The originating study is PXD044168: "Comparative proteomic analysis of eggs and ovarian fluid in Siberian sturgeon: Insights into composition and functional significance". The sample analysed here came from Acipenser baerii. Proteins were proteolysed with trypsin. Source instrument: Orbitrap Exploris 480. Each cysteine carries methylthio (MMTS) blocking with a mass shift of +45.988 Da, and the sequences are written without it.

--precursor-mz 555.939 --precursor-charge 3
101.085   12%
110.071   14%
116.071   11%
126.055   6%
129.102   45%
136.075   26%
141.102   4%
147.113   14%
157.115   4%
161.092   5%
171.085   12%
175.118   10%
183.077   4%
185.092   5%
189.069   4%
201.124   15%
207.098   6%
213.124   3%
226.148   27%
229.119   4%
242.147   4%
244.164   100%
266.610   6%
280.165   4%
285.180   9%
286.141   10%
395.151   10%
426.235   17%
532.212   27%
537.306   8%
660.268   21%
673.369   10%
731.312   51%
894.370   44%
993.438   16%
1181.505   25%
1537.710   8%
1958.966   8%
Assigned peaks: y1 (175.118), y3 (395.151), y4 (532.212), y4++ (266.610), y5 (660.268), y6 (731.312), y7 (894.370), y8 (993.438), y10 (1181.505), y13 (1537.710), b2++ (129.102), b6 (673.369), internal-GM (189.069), internal-DI-CO (201.124), internal-DI (229.119), internal-DIG (286.141), imm. H (110.071), imm. Y (136.075)
ID: KKDIGMVYAQHCAR
ID confidence: high, 99%
Calculated mass: 1664.7949 Da; Bond coverage: 10 of 13; Neutral mass: 1664.795 Da; Residues the ladder does not order: D3-I4, G5-M6, C12-A13